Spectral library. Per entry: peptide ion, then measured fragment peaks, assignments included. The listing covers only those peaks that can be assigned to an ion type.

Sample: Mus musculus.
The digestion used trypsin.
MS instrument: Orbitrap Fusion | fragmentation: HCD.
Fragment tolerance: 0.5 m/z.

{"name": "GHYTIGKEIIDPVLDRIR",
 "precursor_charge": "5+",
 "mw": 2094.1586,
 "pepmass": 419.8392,
 "MZ": [167.08, 175.13, 195.07, 222.63, 288.10, 336.70, 358.12, 386.37, 434.85, 500.15, 541.39, 542.22, 554.29, 572.26, 629.24, 655.26, 656.32, 757.36, 868.55, 886.38, 887.32, 999.57],
 "RelativeIntensity": [12, 15, 37, 13, 6, 34, 15, 27, 100, 8, 4, 9, 6, 4, 6, 13, 7, 3, 2, 7, 2, 3],
 "ann": ["a2", "y1", "b2", "y3++", "y2", "y5++", "b3", "y6++", "y7++", "b9++", "y4-H2O", "y4-NH3", "b5-H2O", "b5", "b6", "y5-NH3", "y5-NH3 isotope", "b7", "y7", "b8", "b8 isotope", "b9"]}
Chance of being right: 0.99

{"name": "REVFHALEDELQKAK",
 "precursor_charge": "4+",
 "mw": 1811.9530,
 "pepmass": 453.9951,
 "MZ": [129.06, 147.13, 218.16, 321.18, 335.31, 346.27, 427.30, 474.27, 477.33, 532.34, 549.40, 587.32, 613.89, 669.37, 740.51, 831.43, 960.47],
 "RelativeIntensity": [58, 25, 23, 19, 51, 21, 21, 38, 20, 43, 100, 26, 28, 16, 10, 7, 9],
 "ann": ["a1 or y1-H2O", "y1", "y2", "y8+++", "b5++", "y3", "b7++", "y4", "y12+++", "b4", "b9++", "y5", "b10++", "b5", "b6", "y7", "y8"]}
Chance of being right: 0.99

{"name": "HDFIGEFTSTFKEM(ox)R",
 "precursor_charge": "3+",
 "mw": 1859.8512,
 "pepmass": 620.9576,
 "MZ": [120.20, 175.04, 253.11, 382.16, 400.13, 457.95, 474.37, 499.16, 699.32, 726.40, 853.46, 914.35, 1015.55, 1135.66, 1162.60, 1348.68, 1349.61],
 "RelativeIntensity": [39, 30, 74, 27, 35, 29, 28, 78, 87, 100, 46, 43, 30, 8, 10, 8, 8],
 "ann": ["imm(F)", "y1", "b2", "b3-H2O", "b3", "y7++", "b8++", "y8-H2O++", "b6", "y5", "y14-H2O++", "y7", "y8", "b10", "y9", "y11", "y11 isotope"]}
Chance of being right: 0.99